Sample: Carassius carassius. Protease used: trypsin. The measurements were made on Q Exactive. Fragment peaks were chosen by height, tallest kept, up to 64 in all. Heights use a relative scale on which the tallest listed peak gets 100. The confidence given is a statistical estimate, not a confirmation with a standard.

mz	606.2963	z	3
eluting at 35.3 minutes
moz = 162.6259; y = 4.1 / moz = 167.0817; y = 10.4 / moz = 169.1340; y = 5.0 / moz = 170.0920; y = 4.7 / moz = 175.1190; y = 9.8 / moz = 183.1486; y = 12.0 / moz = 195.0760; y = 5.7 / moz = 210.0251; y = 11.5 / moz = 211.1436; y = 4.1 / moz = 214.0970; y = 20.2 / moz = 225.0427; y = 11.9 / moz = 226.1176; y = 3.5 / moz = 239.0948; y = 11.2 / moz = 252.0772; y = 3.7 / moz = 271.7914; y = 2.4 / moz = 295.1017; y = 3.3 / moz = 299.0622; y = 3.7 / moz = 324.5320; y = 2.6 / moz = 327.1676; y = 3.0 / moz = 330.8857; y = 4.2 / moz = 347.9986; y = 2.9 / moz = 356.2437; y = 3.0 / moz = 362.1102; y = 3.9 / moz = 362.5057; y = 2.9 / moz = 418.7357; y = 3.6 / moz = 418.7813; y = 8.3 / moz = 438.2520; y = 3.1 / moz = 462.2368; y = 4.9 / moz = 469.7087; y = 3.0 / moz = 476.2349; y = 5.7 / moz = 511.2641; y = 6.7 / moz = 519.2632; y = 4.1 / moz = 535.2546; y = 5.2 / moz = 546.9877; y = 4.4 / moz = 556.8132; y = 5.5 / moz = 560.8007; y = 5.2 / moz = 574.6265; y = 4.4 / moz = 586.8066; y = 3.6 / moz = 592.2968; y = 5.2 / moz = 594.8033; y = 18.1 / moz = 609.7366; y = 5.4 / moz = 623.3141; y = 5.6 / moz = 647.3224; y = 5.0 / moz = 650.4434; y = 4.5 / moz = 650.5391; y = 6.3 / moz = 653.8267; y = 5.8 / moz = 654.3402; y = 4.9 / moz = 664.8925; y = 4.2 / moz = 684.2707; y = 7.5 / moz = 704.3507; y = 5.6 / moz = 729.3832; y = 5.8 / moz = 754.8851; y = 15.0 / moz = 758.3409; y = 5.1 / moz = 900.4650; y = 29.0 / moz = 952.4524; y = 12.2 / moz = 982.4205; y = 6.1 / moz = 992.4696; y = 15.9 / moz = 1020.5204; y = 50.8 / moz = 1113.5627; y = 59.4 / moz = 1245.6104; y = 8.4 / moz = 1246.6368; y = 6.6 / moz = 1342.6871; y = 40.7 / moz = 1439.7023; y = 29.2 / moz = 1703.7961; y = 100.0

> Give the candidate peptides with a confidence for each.
LPPS[Phospho]PPQPPPHSQTTR
ID confidence: 0.99

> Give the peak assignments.
y1 at 175.12; y5 at 592.30; y8^2+ at 462.24; y9 at 1020.52; y11 at 1245.61; y11^2+ at 623.31; y12 at 1342.69; y15 at 1703.80; b2 at 211.14; y14-H3PO4^2+ at 754.89; a2 at 183.15; internal PPS[Phospho] at 362.11; internal PPS[Phospho]PPQ at 684.27

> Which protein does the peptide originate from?
Protein piccolo (LOC113079079, A0A6P6NER1, Carassius auratus), residues 1811 to 1826.